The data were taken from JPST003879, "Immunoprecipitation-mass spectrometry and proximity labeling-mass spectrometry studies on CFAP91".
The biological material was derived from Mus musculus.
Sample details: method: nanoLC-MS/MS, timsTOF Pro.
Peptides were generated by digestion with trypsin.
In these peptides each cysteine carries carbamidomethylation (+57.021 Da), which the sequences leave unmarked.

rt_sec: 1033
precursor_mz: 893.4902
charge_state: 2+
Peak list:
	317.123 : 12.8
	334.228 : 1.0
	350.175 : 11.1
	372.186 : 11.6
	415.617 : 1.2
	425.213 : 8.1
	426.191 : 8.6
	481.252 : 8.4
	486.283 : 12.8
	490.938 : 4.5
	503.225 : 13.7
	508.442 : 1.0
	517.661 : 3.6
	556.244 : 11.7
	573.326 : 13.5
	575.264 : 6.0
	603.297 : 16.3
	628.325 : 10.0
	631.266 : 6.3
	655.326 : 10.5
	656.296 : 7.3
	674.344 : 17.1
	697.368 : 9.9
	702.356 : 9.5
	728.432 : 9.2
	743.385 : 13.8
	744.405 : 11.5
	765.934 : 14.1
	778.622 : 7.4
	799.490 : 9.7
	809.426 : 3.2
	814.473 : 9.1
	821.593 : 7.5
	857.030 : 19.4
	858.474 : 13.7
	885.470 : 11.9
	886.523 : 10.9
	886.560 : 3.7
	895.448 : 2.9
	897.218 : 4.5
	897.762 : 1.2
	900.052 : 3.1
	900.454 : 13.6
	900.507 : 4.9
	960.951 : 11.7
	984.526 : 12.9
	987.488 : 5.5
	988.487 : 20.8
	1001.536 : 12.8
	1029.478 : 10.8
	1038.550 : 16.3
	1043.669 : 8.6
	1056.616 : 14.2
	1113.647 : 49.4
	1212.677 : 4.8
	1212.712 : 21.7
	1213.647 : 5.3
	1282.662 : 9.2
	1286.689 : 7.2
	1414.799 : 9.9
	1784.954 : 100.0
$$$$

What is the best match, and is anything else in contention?
ASVNAMVGGLSLLSPELK - 99%

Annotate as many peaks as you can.
mz,ion
372.186,b4
425.213,b5-H2O
426.191,b5-NH3
486.283,y4
573.326,y5
655.326,b7-H2O
656.296,b7-NH3
799.490,y7
886.523,y8
900.454,b10
987.488,b11
1056.616,y10
1113.647,y11
1212.712,y12
1213.647,b13
1282.662,b14-H2O
1414.799,y14